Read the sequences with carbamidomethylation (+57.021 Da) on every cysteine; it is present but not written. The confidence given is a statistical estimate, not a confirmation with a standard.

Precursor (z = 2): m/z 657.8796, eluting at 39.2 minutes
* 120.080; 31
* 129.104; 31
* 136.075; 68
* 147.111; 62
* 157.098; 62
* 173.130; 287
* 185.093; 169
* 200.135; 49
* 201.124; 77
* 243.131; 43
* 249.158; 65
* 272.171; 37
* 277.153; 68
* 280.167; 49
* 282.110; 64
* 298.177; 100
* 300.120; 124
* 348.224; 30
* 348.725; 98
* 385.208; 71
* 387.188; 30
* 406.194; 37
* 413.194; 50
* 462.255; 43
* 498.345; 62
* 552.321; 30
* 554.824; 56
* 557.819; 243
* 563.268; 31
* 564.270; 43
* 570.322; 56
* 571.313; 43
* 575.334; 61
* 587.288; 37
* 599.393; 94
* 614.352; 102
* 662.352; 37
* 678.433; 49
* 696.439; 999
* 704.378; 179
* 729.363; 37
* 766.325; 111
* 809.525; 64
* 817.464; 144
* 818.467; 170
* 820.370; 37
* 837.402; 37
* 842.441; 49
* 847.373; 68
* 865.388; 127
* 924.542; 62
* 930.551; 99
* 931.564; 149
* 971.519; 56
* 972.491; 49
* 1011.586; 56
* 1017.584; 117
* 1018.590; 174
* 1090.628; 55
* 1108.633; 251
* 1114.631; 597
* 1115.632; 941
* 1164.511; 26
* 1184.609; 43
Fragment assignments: {"147.111": "y1", "462.255": "y4", "575.334": "y5", "704.378": "y6", "817.464": "y7", "930.551": "y8", "1017.584": "y9", "1114.631": "y10", "557.819": "y10++", "614.352": "y11++", "201.124": "b2", "298.177": "b3", "385.208": "b4", "280.167": "b3-H2O", "173.130": "a2"}
Best match: SIPSIIELDSLK - 0.99
Modifications: none | Elemental formula: C59H103N13O20 | Share of listed intensity explained: 30% | Bond coverage: 9 of 11 | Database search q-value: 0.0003 | Species: Cucumis melo | Order not shown by the fragments: D9-L11

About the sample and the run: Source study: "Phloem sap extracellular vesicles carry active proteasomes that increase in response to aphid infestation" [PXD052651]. Sample organism: Cucumis melo var. momordica. The study characterises the proteome of extracellular vesicles isolated from melon phloem sap and asks how it changes in response to aphid infestation. Vesicle samples from aphid-infested and non-infested plants were analysed; each run holds two pooled samples, with two runs per condition. Conditions of this sample: material: phloem sap extracellular vesicles. The digest was prepared with trypsin. Tandem mass spectra were obtained on TripleTOF 5600.